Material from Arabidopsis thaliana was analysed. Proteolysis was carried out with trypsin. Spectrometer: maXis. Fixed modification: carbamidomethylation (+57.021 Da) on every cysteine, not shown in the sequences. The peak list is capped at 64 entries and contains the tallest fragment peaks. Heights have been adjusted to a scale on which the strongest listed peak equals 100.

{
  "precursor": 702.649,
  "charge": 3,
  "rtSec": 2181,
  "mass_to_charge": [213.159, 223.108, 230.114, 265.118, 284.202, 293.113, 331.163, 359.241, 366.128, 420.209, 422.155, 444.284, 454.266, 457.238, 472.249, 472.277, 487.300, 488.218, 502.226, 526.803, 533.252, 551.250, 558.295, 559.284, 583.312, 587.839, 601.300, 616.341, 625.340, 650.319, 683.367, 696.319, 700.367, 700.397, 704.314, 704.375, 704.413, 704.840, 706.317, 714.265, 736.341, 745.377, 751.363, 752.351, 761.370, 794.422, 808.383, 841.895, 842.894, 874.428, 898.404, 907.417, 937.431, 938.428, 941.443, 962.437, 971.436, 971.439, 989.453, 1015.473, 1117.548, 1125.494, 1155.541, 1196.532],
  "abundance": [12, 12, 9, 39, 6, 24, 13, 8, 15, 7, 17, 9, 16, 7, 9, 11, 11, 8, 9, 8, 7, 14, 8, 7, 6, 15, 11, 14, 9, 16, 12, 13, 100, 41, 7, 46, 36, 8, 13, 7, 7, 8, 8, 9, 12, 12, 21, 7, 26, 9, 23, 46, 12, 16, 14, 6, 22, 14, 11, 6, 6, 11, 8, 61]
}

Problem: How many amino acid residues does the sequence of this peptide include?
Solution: 16 residues long.

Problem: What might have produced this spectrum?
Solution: {"YEEYEFQKDEEEQIAR": 0.99}

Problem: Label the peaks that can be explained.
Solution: 265.118 a2+, 293.113 b2+, 359.241 y3+, 422.155 b3+, 487.300 y4+, 559.284 y9++, 616.341 y5+, 714.265 b5+, 745.377 y6+, 752.351 y12-H2O++, 761.370 y12++, 842.894 y13++, 874.428 y7+, 898.404 y14-H2O++, 907.417 y14++, 971.439 y8-H2O+, 989.453 y8+, 1117.548 y9+

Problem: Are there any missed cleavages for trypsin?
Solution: Missed after K8; count 1.

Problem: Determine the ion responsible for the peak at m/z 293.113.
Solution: m/z 293.113 represents b2+, namely the first 2 residues (YE), charge 1+.

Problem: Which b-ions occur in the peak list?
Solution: b2, b3 and b5.